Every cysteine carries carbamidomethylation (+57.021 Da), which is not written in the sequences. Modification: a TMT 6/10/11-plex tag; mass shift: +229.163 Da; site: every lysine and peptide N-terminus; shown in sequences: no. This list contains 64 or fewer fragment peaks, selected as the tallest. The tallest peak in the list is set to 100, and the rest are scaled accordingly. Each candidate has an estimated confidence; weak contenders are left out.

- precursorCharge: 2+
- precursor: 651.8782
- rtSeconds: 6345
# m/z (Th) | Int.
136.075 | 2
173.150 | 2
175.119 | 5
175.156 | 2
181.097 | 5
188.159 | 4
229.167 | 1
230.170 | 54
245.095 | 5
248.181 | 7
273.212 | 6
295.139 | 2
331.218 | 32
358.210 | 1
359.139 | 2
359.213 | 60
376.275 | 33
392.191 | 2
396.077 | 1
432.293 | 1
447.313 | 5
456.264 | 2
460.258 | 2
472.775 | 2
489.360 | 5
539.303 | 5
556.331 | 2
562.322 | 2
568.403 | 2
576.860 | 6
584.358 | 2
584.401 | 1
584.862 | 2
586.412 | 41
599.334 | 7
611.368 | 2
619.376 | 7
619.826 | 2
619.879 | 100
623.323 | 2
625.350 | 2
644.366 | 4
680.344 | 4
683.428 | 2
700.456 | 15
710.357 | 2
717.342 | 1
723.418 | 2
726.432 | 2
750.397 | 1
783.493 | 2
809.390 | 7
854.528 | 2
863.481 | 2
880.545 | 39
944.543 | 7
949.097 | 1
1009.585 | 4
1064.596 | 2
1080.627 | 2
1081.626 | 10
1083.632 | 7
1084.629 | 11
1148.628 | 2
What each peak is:
y1 376.275
y2 489.360
y3 586.412
y4 700.456
y6 944.543
y6^2 472.775
b1 359.213
b2 456.264
b4 717.342
y3-H2O 568.403
y4-NH3 683.428
y5-CH4SO 783.493
y6-CH4SO 880.545
b3-CH4SO 539.303
b5-CH4SO 750.397
b6-CH4SO 863.481
a1 331.218
p-CH4SO^2 619.879
PM(+15.99)N internal 359.139
cleaved tag 230.170
Likeliest peptide: EPM(+15.99)NPIK
Est. probability: 99%
PTMs: oxidation on M3
Chemical formula: C52[13C]8H101N11[15N]2O16S
Error: -0.0 ppm
Explained intensity: 73%
Backbone bonds with an ion: 6 of 6
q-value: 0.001
From protein: Inorganic pyrophosphatase 2, mitochondrial (PPA2, Q9H2U2)
Position in protein: 112-118
Protein's organism: Homo sapiens
Observed mass: 1301.742 Da
Order not shown by the fragments: none

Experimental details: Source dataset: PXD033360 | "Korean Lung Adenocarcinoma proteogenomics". Biological source: Homo sapiens. Sample details: material: lung tissue; clinical group: never-smoker lung adenocarcinoma without EGFR or ALK alteration; extract: tryptic peptides, high-pH reversed-phase fraction, global proteome; fraction: 12. Digested with trypsin. Instrument = Q Exactive; fragmentation = HCD.